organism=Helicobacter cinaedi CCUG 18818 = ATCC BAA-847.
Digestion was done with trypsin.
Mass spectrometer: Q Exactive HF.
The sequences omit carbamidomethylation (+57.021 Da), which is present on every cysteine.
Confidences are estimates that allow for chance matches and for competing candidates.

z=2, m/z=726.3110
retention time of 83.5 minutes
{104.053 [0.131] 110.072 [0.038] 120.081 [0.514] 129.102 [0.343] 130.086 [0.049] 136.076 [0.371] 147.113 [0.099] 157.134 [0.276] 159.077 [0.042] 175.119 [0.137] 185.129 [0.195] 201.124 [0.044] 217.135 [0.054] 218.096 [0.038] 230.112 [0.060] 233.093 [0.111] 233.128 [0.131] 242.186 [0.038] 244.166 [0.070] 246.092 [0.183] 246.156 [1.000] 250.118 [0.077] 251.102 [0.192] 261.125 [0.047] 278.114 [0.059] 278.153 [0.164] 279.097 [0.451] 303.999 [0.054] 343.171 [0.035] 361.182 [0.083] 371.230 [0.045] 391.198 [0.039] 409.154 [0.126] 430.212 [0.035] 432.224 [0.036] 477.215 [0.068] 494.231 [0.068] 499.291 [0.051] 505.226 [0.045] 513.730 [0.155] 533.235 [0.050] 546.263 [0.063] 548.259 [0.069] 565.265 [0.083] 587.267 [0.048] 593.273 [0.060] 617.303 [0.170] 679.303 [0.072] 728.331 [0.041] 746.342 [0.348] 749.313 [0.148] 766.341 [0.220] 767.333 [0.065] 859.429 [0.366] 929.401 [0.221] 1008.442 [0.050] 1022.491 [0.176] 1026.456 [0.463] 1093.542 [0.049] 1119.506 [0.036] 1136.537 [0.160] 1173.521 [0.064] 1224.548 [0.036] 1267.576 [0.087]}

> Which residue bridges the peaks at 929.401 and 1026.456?
Here the gap is 97.055, a match for proline (P) with its residue mass of 97.053.

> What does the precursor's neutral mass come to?
A neutral mass of 1450.607 Da follows from (m/z − 1.00728) × 2.

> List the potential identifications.
YDFPYSNATDMK
Confidence: very strong, 99%
Runners-up: -

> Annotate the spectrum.
M immonium: 104.053
F immonium: 120.081
y_1-H2O+: 129.102
y_1-NH3+: 130.086
Y immonium: 136.076
y_1+: 147.113
a_2+: 251.102
y_2-NH3+: 261.125
y_2+: 278.153
b_2+: 279.097
y_4+: 494.231
y_9++: 513.730
internal PYSNA: 533.235
y_5+: 565.265
y_10++: 587.267
y_6+: 679.303
y_7-NH3+: 749.313
y_7+: 766.341
y_8+: 929.401
y_9-H2O+: 1008.442
y_9+: 1026.456
y_10+: 1173.521

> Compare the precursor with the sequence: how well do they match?
We calculate m/z 726.3110, so the error is 0.0 ppm.

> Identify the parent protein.
Metallo-beta-lactamase family protein (ycbL, A0AAI8QHP5), residues 169 to 180; it is shared, with other genes numbering 1.

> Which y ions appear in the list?
y1, y2, y4, y5, y6, y7, y8, y9 and y10.